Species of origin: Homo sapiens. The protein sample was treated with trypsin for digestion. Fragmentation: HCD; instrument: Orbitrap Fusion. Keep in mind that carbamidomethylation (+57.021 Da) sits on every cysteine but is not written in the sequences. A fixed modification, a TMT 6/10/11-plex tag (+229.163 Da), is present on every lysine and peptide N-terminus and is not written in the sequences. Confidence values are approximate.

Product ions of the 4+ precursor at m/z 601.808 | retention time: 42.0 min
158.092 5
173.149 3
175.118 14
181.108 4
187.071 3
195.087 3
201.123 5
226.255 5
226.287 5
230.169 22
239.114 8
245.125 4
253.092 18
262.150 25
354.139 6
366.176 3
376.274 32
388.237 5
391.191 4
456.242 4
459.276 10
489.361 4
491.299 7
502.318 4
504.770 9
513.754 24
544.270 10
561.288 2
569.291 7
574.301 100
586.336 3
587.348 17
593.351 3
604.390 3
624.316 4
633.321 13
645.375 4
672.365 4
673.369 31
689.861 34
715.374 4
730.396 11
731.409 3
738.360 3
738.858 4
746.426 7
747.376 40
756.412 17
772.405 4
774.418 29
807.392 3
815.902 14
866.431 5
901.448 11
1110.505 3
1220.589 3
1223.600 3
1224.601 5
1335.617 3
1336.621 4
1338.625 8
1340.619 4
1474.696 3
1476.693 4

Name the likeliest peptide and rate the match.
GTADVTHDLQEMKEESR (0.99)

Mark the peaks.
158.092,y(1)-NH3
175.118,y(1)
187.071,internal-AD
201.123,internal-VT
230.169,tag ion
239.114,internal-TH
245.125,y(2)-NH3
253.092,internal-HD
262.150,y(2)
354.139,internal-THD
366.176,internal-HDL
388.237,b(2)
391.191,y(3)
456.242,b(7)²⁺
459.276,b(3)
504.770,y(6)²⁺
513.754,b(8)²⁺
544.270,y(11)³⁺
561.288,b(9)-H2O²⁺
569.291,y(7)²⁺
574.301,b(4)
624.316,y(8)-H2O²⁺
633.321,y(8)²⁺
645.375,a(5)
673.369,b(5)
689.861,y(9)²⁺
738.858,y(10)-NH3²⁺
746.426,a(6)
747.376,y(10)²⁺
756.412,b(6)-H2O
774.418,b(6)
807.392,y(11)-NH3²⁺
815.902,y(11)²⁺
866.431,y(12)²⁺

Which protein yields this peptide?
Solute carrier family 2, facilitated glucose transporter member 1 (SLC2A1, P11166), residues 233 to 249.

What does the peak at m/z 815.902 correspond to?
m/z 815.902: y(11)²⁺, the last 11 residues (HDLQEMKEESR), charge 2+.

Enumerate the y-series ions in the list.
y1, y2, y3, y6, y7, y8, y9, y10, y11 and y12.

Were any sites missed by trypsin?
missed=1; after K13.